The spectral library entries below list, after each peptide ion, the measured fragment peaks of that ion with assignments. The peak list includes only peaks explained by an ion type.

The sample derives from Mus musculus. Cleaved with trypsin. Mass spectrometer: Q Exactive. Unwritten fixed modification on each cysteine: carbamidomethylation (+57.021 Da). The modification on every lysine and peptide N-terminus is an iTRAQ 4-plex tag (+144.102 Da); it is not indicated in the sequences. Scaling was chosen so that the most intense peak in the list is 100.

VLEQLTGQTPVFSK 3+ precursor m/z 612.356
m/z=101.071, relInt=7, ion=imm(Q)
m/z=102.055, relInt=8, ion=imm(E)
m/z=120.081, relInt=17, ion=imm(F)
m/z=145.108, relInt=19, ion=tag ion
m/z=159.076, relInt=6, ion=internal TG
m/z=169.134, relInt=39, ion=internal PV-CO
m/z=186.087, relInt=9, ion=internal GQ
m/z=197.129, relInt=21, ion=internal PV
m/z=244.177, relInt=11, ion=b1
m/z=287.135, relInt=12, ion=internal TGQ
m/z=291.215, relInt=42, ion=y1
m/z=357.262, relInt=11, ion=b2
m/z=361.222, relInt=10, ion=y5++
m/z=371.193, relInt=6, ion=internal LEQ
m/z=378.247, relInt=54, ion=y2
m/z=486.305, relInt=35, ion=b3
m/z=507.305, relInt=6, ion=y3-H2O
m/z=525.315, relInt=100, ion=y3
m/z=586.369, relInt=8, ion=a4
m/z=614.363, relInt=98, ion=b4
m/z=624.385, relInt=31, ion=y4
m/z=699.451, relInt=6, ion=a5
m/z=721.437, relInt=92, ion=y5
m/z=727.448, relInt=44, ion=b5
m/z=810.487, relInt=13, ion=b6-H2O
m/z=822.485, relInt=11, ion=y6
m/z=828.496, relInt=11, ion=b6
m/z=885.515, relInt=6, ion=b7
m/z=1013.574, relInt=7, ion=b8
ID confidence: high

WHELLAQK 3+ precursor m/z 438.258
m/z=102.055, relInt=23, ion=imm(E)
m/z=110.071, relInt=28, ion=imm(H)
m/z=145.109, relInt=29, ion=tag ion
m/z=159.091, relInt=12, ion=imm(W)
m/z=201.628, relInt=6, ion=y2-NH3++
m/z=234.627, relInt=20, ion=b2++
m/z=239.114, relInt=4, ion=internal HE-CO
m/z=249.098, relInt=8, ion=internal HE-H2O
m/z=267.109, relInt=7, ion=internal HE
m/z=291.215, relInt=100, ion=y1
m/z=299.148, relInt=64, ion=b3++
m/z=331.188, relInt=19, ion=b1
m/z=355.690, relInt=28, ion=b4++
m/z=401.264, relInt=22, ion=y2-H2O
m/z=402.246, relInt=64, ion=y2-NH3
m/z=419.273, relInt=23, ion=y2
m/z=440.253, relInt=9, ion=a2
m/z=468.248, relInt=53, ion=b2
m/z=490.311, relInt=66, ion=y3
m/z=569.297, relInt=8, ion=a3
m/z=597.290, relInt=64, ion=b3
m/z=603.395, relInt=19, ion=y4
m/z=710.375, relInt=20, ion=b4
ID confidence: high